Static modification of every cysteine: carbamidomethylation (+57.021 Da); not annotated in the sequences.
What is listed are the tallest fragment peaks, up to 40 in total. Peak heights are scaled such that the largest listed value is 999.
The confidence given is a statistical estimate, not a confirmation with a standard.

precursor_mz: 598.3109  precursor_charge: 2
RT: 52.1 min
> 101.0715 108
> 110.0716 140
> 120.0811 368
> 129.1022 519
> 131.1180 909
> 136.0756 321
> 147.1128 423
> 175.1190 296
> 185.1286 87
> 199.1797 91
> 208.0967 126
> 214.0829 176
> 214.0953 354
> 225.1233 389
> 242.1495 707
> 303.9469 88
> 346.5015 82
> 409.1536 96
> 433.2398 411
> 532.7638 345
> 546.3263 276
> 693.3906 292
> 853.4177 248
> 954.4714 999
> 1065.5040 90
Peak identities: y1 +K 147.1128 | y4 +NAT 433.2398 | y5 +I 546.3263 | y6 +F 693.3906 | y7 +C 853.4177 | y8 +T 954.4714 | b2 +LQ 242.1495 | y1-H2O 129.1022 | y9-NH3 1065.5040 | y9-H2O++ 532.7638 | b2-NH3 225.1233 | int(TCF) 409.1536 | Q immonium 101.0715 | F immonium 120.0811
Possible sequences:
1) LQTCFINATK (prob. 0.99)
PTMs: only the fixed ones
Molecular formula: C52H86N14O16S
Cleavages seen: 6 of 9
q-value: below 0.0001
Measured neutral mass: 1194.607 Da

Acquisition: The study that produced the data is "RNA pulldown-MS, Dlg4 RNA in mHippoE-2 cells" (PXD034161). The analysed material came from Mus musculus. The study seeks RNA-binding proteins that prefer m6A-modified RNA, using a biotinylated RNA bait from a known m6A site in the Dlg4 (PSD-95) mRNA 3'-UTR. Lysates of a mouse hippocampal cell line were pulled down with m6A-RNA, unmodified A-RNA or no RNA, and the eluates were compared by proteomics. The sample: strain: mHippoE-2; material: hippocampal cell line lysate; extract: RNA pulldown, streptavidin-agarose, biotin elution. Digestion enzyme: trypsin. Analysis was carried out on Q Exactive HF.